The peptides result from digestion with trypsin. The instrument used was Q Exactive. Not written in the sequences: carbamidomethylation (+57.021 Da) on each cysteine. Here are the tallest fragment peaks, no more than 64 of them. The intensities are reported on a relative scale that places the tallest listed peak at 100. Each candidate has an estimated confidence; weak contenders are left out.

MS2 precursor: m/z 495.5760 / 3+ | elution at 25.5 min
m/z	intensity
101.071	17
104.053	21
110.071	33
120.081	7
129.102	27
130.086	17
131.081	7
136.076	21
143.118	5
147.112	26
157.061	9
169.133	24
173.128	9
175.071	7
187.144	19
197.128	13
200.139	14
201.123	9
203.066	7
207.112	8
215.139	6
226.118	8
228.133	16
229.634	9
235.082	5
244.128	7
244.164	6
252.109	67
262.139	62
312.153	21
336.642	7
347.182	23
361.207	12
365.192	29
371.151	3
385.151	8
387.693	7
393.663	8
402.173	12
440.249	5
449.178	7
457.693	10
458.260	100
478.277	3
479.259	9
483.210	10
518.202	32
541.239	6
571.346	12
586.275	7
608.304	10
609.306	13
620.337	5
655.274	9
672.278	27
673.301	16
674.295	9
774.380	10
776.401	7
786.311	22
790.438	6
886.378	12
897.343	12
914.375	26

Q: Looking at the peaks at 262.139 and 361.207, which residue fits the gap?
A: The gap is 99.068, which matches valine (V), residue mass 99.068.

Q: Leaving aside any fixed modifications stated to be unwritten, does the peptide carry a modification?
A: No modifications to list.

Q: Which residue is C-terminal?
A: Lysine (K)

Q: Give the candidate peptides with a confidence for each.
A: MDRDPGNQIPVDK, confident, 99%

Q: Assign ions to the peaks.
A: 458.260 is y4, 262.139 is y2, 518.202 is b4, 672.278 is b6, 129.102 is y1-H2O, 147.112 is y1, 914.375 is b8, 169.133 is int. PV-CO, 786.311 is b7, 312.153 is int. PVD, 104.053 is immonium M, 130.086 is y1-NH3, 101.071 is immonium Q, 197.128 is int. PV, 886.378 is a8, 571.346 is y5, 361.207 is y3, 897.343 is b8-NH3, 457.693 is b8++, 229.634 is y4++, 385.151 is b7-NH3++, 393.663 is b7++, 244.128 is y2-H2O, 449.178 is b8-NH3++, 336.642 is b6++, 440.249 is y4-H2O

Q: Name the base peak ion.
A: m/z 458.260 is labelled y4, which refers to the last 4 residues (PVDK), charge 1+.

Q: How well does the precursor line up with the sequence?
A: The theoretical value, m/z 495.5769, yields a relative error of -1.9 ppm.

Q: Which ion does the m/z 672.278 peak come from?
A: The ion at m/z 672.278 is b6, corresponding to the first 6 residues (MDRDPG), charge 1+.